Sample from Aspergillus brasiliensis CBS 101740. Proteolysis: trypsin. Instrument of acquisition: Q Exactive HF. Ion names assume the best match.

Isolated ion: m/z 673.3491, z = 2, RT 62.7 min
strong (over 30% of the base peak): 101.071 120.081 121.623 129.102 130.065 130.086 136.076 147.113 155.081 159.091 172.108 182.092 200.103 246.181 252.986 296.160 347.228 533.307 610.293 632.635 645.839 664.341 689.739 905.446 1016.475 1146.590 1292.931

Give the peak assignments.
147.11 (y1 +K) | 246.18 (y2 +V) | 347.23 (y3 +T) | 533.31 (y4 +W) | 905.45 (y7 +DAW) | 1146.59 (y9 +LQ) | 200.10 (b2 +QA) | 129.10 (y1-H2O) | 130.09 (y1-NH3) | 1016.48 (y8-NH3) | 182.09 (b2-H2O) | 296.16 (b3-NH3) | 101.07 (a1) | 172.11 (a2) | 664.34 (precursor-H2O^2) | 159.09 (immonium W)

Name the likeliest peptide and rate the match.
QALQDAWWTVK, 99%

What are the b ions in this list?
b2.

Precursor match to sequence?
Error in ppm: +0.8 (calculated m/z 673.3486).